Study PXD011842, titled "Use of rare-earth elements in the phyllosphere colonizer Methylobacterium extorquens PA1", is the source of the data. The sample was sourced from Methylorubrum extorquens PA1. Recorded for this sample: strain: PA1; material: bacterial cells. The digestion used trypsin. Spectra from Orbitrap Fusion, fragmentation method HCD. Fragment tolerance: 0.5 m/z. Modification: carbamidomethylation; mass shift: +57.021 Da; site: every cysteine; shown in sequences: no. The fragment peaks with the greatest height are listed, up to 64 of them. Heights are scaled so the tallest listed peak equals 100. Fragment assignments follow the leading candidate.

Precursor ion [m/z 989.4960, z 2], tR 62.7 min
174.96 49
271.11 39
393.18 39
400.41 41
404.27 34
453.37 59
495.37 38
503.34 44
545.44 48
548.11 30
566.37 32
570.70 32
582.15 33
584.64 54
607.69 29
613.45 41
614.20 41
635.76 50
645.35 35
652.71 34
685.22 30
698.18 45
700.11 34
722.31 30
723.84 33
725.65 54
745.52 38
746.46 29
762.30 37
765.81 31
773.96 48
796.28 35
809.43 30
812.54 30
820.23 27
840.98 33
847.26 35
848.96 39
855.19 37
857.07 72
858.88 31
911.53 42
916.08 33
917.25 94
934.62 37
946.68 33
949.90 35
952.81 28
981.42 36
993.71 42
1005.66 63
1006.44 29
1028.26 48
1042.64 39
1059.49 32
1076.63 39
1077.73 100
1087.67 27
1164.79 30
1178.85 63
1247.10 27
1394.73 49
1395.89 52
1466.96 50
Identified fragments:
1005.66: y10
1395.89: y14 13C
1394.73: y14
174.96: y1
698.18: y14++
503.34: y5
400.41: b5
1076.63: y11
495.37: b6-H2O
934.62: y9
404.27: y4
566.37: b7-H2O
Match: GAGLTLACGTAACATVVAASR - highly likely
Modifications: only the fixed ones
Chemical formula: C80H140N26O28S2
Calculated mass: 1976.9772 Da
Precursor mass error: +0.1 ppm
Cleavages seen: 8 of 20
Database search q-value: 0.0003
Protein match: Diaminopimelate epimerase (dapF, A9W6A5)
Protein's organism: Methylorubrum extorquens
Observed mass: 1976.977 Da
Order not shown by the fragments: G1-T5, L6-A7, C8-T10, C13-V16, A18-S20